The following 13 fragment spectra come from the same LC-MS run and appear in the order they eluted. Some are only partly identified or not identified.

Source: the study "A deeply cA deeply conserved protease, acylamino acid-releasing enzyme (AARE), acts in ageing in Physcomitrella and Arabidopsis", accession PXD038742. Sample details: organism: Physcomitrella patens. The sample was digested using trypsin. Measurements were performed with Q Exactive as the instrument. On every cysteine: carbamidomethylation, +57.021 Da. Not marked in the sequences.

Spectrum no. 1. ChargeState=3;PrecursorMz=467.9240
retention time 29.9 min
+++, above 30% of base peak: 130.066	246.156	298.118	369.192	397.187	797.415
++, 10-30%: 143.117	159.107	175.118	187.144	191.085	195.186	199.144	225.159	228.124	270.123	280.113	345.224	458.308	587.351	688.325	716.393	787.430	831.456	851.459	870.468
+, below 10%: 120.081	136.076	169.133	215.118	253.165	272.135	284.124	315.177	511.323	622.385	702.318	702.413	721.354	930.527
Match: VDSVAVEAAGEKVK
Confidence: 60%
Fragment assignments: 284.124 -> b3-18, 702.413 -> y7, 831.456 -> y8, 930.527 -> y9
Likely interfering peptide: M[Oxidation]AEELGLR, charge 2, m/z 467.74; its peaks: 175.118 -> y1, 345.224 -> y3, 458.308 -> y4, 587.351 -> y5, 716.393 -> y6, 787.430 -> y7

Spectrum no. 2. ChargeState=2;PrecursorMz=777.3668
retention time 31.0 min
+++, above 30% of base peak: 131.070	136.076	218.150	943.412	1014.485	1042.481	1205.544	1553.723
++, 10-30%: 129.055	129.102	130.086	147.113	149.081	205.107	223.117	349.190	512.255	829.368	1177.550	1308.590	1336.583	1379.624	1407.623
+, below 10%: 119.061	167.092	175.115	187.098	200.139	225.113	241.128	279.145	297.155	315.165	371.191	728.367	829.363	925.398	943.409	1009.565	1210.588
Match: [Acetyl]-ATEAREENVYMAK
Confidence: 99%
Modifications: acetylation on the N-terminus
Calculated mass: 1552.7192 Da
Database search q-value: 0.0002
Fragment assignments: 129.102 -> y1-18, 130.086 -> y1-17, 136.076 -> immonium Y, 147.113 -> y1, 200.139 -> y2-18, 218.150 -> y2, 349.190 -> y3, 512.255 -> y4, 829.368 -> b7, 925.398 -> b8-18, 943.412 -> b8, 1014.485 -> a9, 1042.481 -> b9, 1177.550 -> a10, 1205.544 -> b10, 1210.588 -> y10, 1308.590 -> a11, 1336.583 -> b11, 1379.624 -> a12, 1407.623 -> b12, 1553.723 -> p

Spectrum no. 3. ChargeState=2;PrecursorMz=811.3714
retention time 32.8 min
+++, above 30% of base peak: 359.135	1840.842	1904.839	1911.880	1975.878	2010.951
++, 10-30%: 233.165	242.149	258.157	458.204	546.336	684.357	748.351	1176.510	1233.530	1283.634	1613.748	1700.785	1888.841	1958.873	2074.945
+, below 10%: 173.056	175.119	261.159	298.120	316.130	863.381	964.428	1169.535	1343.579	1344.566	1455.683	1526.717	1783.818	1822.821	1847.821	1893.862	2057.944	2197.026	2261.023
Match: FLQGPDTDPM[Oxidation]EVEK
Confidence: 90%
Modifications: oxidation on M10
Calculated mass: 1620.7341 Da
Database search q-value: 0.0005
Fragment assignments: 233.165 -> a2, 261.159 -> b2, 684.357 -> y6-64, 748.351 -> y6, 863.381 -> y7, 964.428 -> y8, 1169.535 -> y11-64, 1176.510 -> y10, 1233.530 -> y11, 1343.579 -> y12-18, 1344.566 -> y12-17

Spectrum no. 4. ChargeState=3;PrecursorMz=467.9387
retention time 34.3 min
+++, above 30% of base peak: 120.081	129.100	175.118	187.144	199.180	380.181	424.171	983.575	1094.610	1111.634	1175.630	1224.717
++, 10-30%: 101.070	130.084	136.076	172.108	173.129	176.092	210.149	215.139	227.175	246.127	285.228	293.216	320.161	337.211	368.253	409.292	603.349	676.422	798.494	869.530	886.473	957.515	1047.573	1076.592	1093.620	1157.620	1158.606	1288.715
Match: LLQNAGM[Oxidation]LTLRR
Confidence: 90%
Modifications: oxidation on M7
Calculated mass: 1400.7922 Da
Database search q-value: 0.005
Fragment assignments: 101.070 -> immonium Q, 175.118 -> y1, 199.180 -> a2, 227.175 -> b2, 798.494 -> y7-64, 869.530 -> y8-64, 983.575 -> y9-64, 1047.573 -> y9, 1111.634 -> y10-64, 1157.620 -> y10-18, 1158.606 -> y10-17, 1175.630 -> y10, 1224.717 -> y11-64, 1288.715 -> y11

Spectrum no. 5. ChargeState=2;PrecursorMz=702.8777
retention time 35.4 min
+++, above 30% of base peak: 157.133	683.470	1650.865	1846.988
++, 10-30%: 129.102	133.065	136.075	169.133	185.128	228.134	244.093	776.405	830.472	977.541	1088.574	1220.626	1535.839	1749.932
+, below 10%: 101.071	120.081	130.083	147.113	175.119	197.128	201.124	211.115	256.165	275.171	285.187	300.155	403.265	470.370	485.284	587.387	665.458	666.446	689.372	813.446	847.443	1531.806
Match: AIDQFQDALKGAK
Confidence: 99%
Modifications: none
Calculated mass: 1403.7409 Da
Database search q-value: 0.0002
Fragment assignments: 101.071 -> immonium Q, 120.081 -> immonium F, 129.102 -> y1-18, 147.113 -> y1, 157.133 -> a2, 185.128 -> b2, 201.124 -> y2-17, 275.171 -> y3, 300.155 -> b3, 403.265 -> y4, 587.387 -> y6, 813.446 -> y8-17, 830.472 -> y8, 977.541 -> y9, 1088.574 -> y10-17, 1220.626 -> y11

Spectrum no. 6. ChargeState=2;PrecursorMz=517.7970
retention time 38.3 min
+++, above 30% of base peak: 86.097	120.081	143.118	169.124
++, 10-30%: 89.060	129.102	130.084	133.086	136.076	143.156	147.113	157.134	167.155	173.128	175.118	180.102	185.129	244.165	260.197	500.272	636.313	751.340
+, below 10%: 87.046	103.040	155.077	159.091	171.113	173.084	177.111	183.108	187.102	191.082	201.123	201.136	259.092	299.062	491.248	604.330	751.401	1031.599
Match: ALVFLTNEK
Confidence: 99%
Modifications: none
Calculated mass: 1033.5808 Da
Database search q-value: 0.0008
Fragment assignments: 86.097 -> immonium L/I, 120.081 -> immonium F, 129.102 -> y1-18, 130.084 -> y1-17, 147.113 -> y1, 157.134 -> a2, 185.129 -> b2, 491.248 -> y4, 604.330 -> y5, 751.401 -> y6

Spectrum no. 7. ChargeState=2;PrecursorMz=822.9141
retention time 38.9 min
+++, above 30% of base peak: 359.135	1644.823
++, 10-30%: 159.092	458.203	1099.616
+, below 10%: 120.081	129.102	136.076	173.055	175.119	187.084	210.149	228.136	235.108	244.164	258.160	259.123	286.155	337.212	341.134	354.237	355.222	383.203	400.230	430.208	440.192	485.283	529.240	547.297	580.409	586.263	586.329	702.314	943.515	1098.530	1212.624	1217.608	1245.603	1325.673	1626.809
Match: SSGAGADRPLWFPGAR
Confidence: 90%
Modifications: none
Calculated mass: 1643.8168 Da
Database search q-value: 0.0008
Fragment assignments: 120.081 -> immonium F, 159.092 -> immonium W, 175.119 -> y1, 286.155 -> y3-17, 383.203 -> y4-17, 400.230 -> y4, 547.297 -> y5, 702.314 -> b8, 943.515 -> y8, 1098.530 -> b11, 1099.616 -> y9, 1217.608 -> a12, 1245.603 -> b12, 1325.673 -> y12-17, 1644.823 -> p

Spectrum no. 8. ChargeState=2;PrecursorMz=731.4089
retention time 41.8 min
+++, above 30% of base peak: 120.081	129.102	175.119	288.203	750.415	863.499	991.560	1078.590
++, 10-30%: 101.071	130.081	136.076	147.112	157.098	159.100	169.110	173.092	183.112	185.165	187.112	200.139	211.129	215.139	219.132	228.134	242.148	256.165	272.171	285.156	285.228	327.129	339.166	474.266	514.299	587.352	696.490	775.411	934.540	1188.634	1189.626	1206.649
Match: VGVQSGALYLADLR
Confidence: 99%
Modifications: none
Calculated mass: 1460.7987 Da
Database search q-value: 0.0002
Fragment assignments: 101.071 -> immonium Q, 129.102 -> a2, 136.076 -> immonium Y, 157.098 -> b2, 175.119 -> y1, 200.139 -> int. VQ-28, 228.134 -> int. VQ, 242.148 -> int. GAL, 256.165 -> b3, 285.156 -> int. GVQ, 288.203 -> y2, 474.266 -> y4, 587.352 -> y5, 750.415 -> y6, 863.499 -> y7, 934.540 -> y8, 991.560 -> y9, 1078.590 -> y10, 1188.634 -> y11-18, 1189.626 -> y11-17, 1206.649 -> y11

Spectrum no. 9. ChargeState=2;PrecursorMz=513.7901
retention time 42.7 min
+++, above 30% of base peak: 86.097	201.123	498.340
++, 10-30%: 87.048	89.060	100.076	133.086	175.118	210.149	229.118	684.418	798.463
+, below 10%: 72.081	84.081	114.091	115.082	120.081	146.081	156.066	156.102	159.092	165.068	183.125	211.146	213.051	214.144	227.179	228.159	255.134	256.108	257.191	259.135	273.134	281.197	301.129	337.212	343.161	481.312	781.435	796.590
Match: DINWPLIR
Confidence: 99%
Modifications: none
Calculated mass: 1025.5658 Da
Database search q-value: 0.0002
Fragment assignments: 86.097 -> immonium L/I, 159.092 -> immonium W, 175.118 -> y1, 201.123 -> a2, 229.118 -> b2, 273.134 -> int. NW-28, 301.129 -> int. NW, 343.161 -> b3, 481.312 -> y4-17, 498.340 -> y4, 684.418 -> y5, 781.435 -> y6-17, 798.463 -> y6

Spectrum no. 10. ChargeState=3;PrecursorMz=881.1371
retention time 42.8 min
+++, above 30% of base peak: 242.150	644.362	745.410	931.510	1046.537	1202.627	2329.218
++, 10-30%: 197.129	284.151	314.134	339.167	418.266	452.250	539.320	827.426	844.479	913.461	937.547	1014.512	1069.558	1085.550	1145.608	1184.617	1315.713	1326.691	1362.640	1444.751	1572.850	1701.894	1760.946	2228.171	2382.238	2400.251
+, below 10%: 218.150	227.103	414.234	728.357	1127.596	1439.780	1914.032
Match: AAVATGEQVLEKELGVDSVTPESLAK
Confidence: 99%
Modifications: none
Calculated mass: 2640.3858 Da
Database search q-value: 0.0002
Fragment assignments: 218.150 -> y2, 227.103 -> int. PE, 242.150 -> b3, 314.134 -> int. PES, 414.234 -> b5, 418.266 -> y4, 644.362 -> y6, 728.357 -> b8, 745.410 -> y7, 827.426 -> b9, 844.479 -> y8, 931.510 -> y9, 1046.537 -> y10, 1069.558 -> b11, 1127.596 -> y11-18, 1145.608 -> y11, 1184.617 -> y12-18, 1202.627 -> y12, 1315.713 -> y13, 1326.691 -> b13, 1439.780 -> b14, 1444.751 -> y14, 1572.850 -> y15, 1701.894 -> y16, 1914.032 -> y18, 2228.171 -> y21, 2329.218 -> y22, 2382.238 -> y23-18, 2400.251 -> y23

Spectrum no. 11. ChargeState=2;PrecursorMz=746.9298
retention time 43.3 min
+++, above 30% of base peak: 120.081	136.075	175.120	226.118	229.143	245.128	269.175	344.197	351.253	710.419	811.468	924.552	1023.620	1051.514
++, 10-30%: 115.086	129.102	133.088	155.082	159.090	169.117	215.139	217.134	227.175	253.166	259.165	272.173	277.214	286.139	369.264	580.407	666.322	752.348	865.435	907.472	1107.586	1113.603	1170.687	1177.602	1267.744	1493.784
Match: GPAPFVLTPEIVPR
Confidence: 99%
Modifications: none
Calculated mass: 1491.8449 Da
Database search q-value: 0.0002
Fragment assignments: 120.081 -> immonium F, 155.082 -> b2, 175.120 -> y1, 226.118 -> b3, 272.173 -> y2, 344.197 -> int. PFV, 710.419 -> y6, 811.468 -> y7, 924.552 -> y8, 1023.620 -> y9, 1170.687 -> y10, 1267.744 -> y11

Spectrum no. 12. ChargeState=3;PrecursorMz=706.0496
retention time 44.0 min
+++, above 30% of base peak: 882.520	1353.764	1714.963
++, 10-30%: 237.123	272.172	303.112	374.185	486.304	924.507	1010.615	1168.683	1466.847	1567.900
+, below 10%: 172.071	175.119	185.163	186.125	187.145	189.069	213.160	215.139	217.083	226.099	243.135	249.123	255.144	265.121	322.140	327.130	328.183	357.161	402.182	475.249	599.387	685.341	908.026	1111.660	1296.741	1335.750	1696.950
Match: MGNVFTIGQGTKPWITLPR
Confidence: 99%
Modifications: none
Calculated mass: 2115.1299 Da
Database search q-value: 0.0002
Fragment assignments: 172.071 -> int. GN, 175.119 -> y1, 187.145 -> int. TI-28, 189.069 -> b2, 215.139 -> int. TI, 249.123 -> int. FT, 255.144 -> y2-17, 272.172 -> y2, 303.112 -> b3, 374.185 -> a4, 402.182 -> b4, 486.304 -> y4, 599.387 -> y5, 882.520 -> y7, 1010.615 -> y8, 1111.660 -> y9, 1168.683 -> y10, 1296.741 -> y11, 1335.750 -> y12-18, 1353.764 -> y12, 1466.847 -> y13, 1567.900 -> y14, 1696.950 -> y15-18, 1714.963 -> y15

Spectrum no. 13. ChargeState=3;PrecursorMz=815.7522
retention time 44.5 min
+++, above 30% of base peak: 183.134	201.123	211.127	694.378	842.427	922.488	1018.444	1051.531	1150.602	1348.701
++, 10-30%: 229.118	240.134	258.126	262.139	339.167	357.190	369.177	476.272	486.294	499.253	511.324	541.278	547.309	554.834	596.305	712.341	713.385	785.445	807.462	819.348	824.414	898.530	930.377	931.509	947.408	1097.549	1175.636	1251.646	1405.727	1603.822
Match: EKEQVVEPTGPTVEDLFATLDK
Confidence: 99%
Modifications: none
Calculated mass: 2444.2323 Da
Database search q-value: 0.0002
Fragment assignments: 201.123 -> int. TV, 229.118 -> int. VE, 240.134 -> b2-18, 258.126 -> b4^2, 262.139 -> y2, 369.177 -> b3-18, 476.272 -> y4, 547.309 -> y5, 596.305 -> b5-18, 694.378 -> y6, 713.385 -> b6, 807.462 -> y7, 824.414 -> b7-18, 842.427 -> b7, 922.488 -> y8, 1051.531 -> y9, 1097.549 -> b10, 1150.602 -> y10, 1251.646 -> y11, 1348.701 -> y12, 1405.727 -> y13, 1603.822 -> y15